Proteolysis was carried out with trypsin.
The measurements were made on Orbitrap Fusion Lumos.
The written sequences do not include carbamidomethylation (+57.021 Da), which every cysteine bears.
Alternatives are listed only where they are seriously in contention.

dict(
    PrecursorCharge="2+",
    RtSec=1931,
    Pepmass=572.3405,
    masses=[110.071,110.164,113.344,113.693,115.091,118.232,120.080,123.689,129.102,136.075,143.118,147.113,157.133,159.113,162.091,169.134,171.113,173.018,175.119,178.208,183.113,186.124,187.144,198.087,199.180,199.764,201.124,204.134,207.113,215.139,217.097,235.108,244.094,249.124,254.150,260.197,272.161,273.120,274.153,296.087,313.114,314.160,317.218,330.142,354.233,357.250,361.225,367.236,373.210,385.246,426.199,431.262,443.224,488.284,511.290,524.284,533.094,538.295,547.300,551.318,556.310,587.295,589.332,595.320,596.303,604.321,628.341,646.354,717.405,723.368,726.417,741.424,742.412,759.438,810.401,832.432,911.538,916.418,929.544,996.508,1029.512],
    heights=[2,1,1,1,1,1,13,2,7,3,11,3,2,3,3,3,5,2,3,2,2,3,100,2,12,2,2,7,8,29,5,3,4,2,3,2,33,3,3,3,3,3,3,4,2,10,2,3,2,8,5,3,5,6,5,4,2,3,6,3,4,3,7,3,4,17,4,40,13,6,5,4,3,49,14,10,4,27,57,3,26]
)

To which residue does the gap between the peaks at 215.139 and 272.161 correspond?
Gap 57.022: glycine (G), residue mass 57.021.

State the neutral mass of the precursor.
1142.666 Da. Working: subtract the proton mass 1.00728 from the m/z, then multiply by 2.

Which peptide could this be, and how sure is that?
TIGIIGTGNIGK, probability 0.99

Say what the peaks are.
a2 187.144
y10 929.544
y8 759.438
y7 646.354
b3 272.161
b2 215.139
int. IG-28 143.118
a4 357.250
b4 385.246
y2 204.134
y1-18 129.102
y6 589.332
y5 488.284
int. IG 171.113
y7-18 628.341
int. GTGN 330.142
y8-18 741.424
y10-18 911.538
b3-18 254.150
b4-18 367.236
y3 317.218
int. TGN 273.120
y1 147.113
y8-17 742.412
y4 431.262
y2-18 186.124

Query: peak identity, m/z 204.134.
m/z 204.134 = y2; the last 2 residues (GK), charge 1+.

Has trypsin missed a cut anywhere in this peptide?
It has none.

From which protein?
D-isomer specific 2-hydroxyacid dehydrogenase, NAD-binding (Fjoh_1917, A5FIM6), residues 147 to 158.